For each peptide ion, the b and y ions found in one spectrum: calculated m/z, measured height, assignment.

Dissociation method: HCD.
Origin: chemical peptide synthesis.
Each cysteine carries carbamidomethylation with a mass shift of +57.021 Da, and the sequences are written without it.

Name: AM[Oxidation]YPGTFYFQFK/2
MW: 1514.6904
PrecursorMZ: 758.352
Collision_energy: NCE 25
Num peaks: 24
147.113 2 y1
219.080 81 b2
294.181 4 y2
382.143 38 b3
422.240 3 y3
479.196 1 b4
519.258 1 y8++
536.217 1 b5
567.785 16 y9++
569.308 6 y4
637.265 1 b6
649.316 45 y10++
722.834 2 y11++
732.372 6 y5
784.333 2 b7
879.440 7 y6
947.397 1 b8
980.488 3 y7
1037.509 8 y8
1094.465 1 b9
1134.562 100 y9
1222.524 1 b10
1297.625 31 y10
1369.592 1 b11

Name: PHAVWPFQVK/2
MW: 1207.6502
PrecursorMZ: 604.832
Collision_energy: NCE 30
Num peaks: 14
147.113 42 y1
235.119 100 b2
246.181 12 y2
306.156 24 b3
374.240 7 y3
405.224 20 b4
556.306 75 y9++
591.304 18 b5
618.361 50 y5
804.440 43 y6
835.425 16 b7
903.509 22 y7
963.484 11 b8
974.546 68 y8

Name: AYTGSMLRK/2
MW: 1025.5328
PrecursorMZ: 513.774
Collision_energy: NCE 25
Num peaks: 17
147.113 6 y1
235.108 49 b2
303.214 4 y2
336.155 16 b3
346.200 5 y6++
393.177 1 b4
396.723 83 y7++
416.298 5 y3
440.721 3 b8++
478.255 28 y8++
480.209 1 b5
547.338 8 y4
634.370 13 y5
691.392 50 y6
792.440 100 y7
880.435 5 b8
955.503 2 y8

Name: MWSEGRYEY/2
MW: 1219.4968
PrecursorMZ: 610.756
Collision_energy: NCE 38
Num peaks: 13
182.081 11 y1
311.124 2 y2
318.127 9 b2
405.159 1 b3
474.187 2 y3
630.288 1 y4
687.310 33 y5
747.324 2 b6
816.352 15 y6
903.384 100 y7
910.388 1 b7
1039.430 1 b8
1089.464 21 y8

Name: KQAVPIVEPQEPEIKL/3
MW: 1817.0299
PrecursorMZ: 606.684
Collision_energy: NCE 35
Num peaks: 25
132.102 10 y1
257.161 4 b2
260.197 39 y2
262.663 12 b5++
300.192 3 y5++
319.205 2 b6++
328.198 3 b3
364.713 2 y6++
368.739 3 b7++
373.281 14 y3
427.266 57 b4
428.742 1 y7++
477.269 40 y8++
502.324 2 y4
524.319 16 b5
599.376 48 y5
637.403 100 b6
728.419 12 y6
736.472 35 b7
856.477 6 y7
865.514 20 b8
953.530 49 y8
1082.573 5 y9
1181.641 2 y10
1219.668 1 b11

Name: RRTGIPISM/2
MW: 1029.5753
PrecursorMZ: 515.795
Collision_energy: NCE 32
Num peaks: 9
150.058 76 y1
237.090 100 y2
292.685 21 b5++
341.211 82 b6++
397.753 76 b7++
441.269 82 b8++
447.227 60 y4
584.363 48 b5
794.500 25 b7